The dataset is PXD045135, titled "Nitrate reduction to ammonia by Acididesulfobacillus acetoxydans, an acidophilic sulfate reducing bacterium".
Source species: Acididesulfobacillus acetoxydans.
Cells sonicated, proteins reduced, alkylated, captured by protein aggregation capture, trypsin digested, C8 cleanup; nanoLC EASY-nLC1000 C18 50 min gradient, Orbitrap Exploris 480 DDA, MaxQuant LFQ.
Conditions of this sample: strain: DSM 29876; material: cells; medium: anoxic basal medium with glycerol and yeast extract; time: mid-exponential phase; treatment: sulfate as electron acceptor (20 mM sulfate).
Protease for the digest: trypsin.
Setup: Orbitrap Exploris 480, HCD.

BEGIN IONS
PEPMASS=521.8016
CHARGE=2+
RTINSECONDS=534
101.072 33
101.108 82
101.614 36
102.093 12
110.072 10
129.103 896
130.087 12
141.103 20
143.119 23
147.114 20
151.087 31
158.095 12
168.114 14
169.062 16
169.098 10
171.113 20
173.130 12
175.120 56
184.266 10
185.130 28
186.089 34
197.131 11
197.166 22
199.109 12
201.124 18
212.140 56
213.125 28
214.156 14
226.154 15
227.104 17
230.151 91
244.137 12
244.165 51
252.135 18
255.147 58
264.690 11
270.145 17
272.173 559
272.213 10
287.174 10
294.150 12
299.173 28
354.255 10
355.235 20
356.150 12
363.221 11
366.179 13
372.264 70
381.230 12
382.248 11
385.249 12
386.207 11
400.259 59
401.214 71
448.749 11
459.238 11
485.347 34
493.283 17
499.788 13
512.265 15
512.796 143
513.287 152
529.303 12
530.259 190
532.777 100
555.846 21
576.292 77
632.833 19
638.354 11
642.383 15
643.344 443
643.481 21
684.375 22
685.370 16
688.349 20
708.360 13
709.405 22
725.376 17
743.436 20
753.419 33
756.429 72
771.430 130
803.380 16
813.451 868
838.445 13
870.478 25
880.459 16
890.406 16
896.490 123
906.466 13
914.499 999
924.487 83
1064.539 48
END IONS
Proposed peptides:
- KTGIIEEPR	very high
Formula: C45H79N13O15
Error: +6.5 ppm
Cleavages seen: 8 of 8
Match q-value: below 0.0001
Protein: 4Fe-4S ferredoxin, iron-sulphur binding, conserved site (DEACI_4128, A0A8S0Y4V7)
Position in protein: 300-308
Species: Acididesulfobacillus acetoxydans
Peak assignments: 101.108: a1, 143.119: internal-GI-CO, 158.095: y1-NH3, 171.113: internal-GI, 175.120: y1, 199.109: internal-EP-CO, 212.140: b2-H2O, 213.125: b2-NH3, 227.104: internal-EP, 230.151: b2, 255.147: y2-NH3, 270.145: b3-NH3, 272.173: y2, 287.174: b3, 356.150: internal-EEP, 372.264: a4, 382.248: b4-H2O, 385.249: internal-TGII, 400.259: b4, 401.214: y3, 448.749: y8-H2O(2+), 512.796: parent-H2O(2+), 513.287: parent-NH3(2+), 530.259: y4, 642.383: b6, 643.344: y5, 743.436: a7, 753.419: b7-H2O, 756.429: y6, 771.430: b7, 813.451: y7, 896.490: y8-H2O, 914.499: y8